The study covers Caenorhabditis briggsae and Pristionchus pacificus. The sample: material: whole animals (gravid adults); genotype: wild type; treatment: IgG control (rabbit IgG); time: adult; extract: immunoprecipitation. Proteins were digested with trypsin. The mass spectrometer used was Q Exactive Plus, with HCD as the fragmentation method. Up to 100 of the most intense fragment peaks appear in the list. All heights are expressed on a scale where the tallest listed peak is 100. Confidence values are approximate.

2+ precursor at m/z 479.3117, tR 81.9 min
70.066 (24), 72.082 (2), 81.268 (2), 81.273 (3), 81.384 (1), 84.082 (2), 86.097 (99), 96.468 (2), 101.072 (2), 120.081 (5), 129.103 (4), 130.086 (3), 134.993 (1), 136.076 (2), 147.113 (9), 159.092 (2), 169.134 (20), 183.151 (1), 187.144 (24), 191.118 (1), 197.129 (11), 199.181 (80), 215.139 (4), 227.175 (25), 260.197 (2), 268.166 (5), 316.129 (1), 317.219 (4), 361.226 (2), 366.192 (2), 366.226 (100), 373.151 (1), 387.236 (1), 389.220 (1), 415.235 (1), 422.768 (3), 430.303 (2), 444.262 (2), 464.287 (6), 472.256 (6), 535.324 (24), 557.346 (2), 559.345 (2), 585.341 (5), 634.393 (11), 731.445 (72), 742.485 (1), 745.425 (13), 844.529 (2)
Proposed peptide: ILPVAFGIK [high, 99%]
Mods: none
Theoretical neutral mass: 956.6059 Da
Explained intensity: 88%
Bond coverage: 8 of 8
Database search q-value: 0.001
Protein match: Eef-1B.1 (WBGene00091356, A0A454XRZ3)
Protein positions: 161-169
Residues whose order the peaks leave open: none
Assigned peaks: y7++ = 366.226, Imm-L/I = 86.097, a2+ = 199.181, y7+ = 731.445, b2+ = 227.175, y5+ = 535.324, Imm-P = 70.066, PV-CO internal = 169.134, PV internal = 197.129, y6+ = 634.393, y1+ = 147.113, y4+ = 464.287, PVAFG internal = 472.256, PVAFGI internal = 585.341, Imm-F = 120.081, y5++ = 268.166, y1-H2O+ = 129.103, y3+ = 317.219, y8++ = 422.768, y1-NH3+ = 130.086, Imm-V = 72.082, Imm-K-NH3 = 84.082, y2+ = 260.197, y8+ = 844.529, PVAF internal = 415.235, AFGI internal = 389.220